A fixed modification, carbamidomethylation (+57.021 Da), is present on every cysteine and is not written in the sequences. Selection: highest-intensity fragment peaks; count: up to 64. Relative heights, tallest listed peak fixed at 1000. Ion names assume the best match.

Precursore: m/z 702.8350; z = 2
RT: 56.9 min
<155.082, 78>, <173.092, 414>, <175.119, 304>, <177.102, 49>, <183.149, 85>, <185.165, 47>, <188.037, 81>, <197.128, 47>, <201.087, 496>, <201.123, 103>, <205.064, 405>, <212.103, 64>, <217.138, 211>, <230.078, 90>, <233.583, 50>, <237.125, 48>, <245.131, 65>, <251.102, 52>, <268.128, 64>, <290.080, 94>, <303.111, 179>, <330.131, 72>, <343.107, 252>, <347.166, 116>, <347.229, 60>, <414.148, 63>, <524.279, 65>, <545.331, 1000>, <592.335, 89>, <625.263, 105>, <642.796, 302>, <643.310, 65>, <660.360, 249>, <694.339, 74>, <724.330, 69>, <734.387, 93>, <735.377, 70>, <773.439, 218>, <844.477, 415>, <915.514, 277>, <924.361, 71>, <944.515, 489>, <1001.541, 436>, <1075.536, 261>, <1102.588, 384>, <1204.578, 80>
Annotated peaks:
* 173.092 = a2
* 201.087 = b2
* 201.123 = internal SI
* 290.080 = internal EC
* 303.111 = internal CAA
* 330.131 = b3
* 347.229 = y3
* 545.331 = y5
* 660.360 = y6
* 773.439 = y7
* 844.477 = y8
* 915.514 = y9
* 1075.536 = y10
* 1204.578 = y11
Putative peptide: AEECAALDPTSIK
Assignment confidence: 0.99
Modifications: only the fixed ones | Formula: C58H97N15O23S | Theoretical neutral mass: 1403.6602 Da | Precursor mass error: -3.4 ppm | Bonds covered: 8 of 12 | Observed mass: 1403.655 Da

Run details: Recorded for this sample: organism: Thalassiosira pseudonana; strain: CCMP1335; material: whole cells; treatment: cobalt added (no zinc); time: log phase; medium: EDTA-buffered trace metal seawater medium. Digestion protease: trypsin. Acquired on Q Exactive.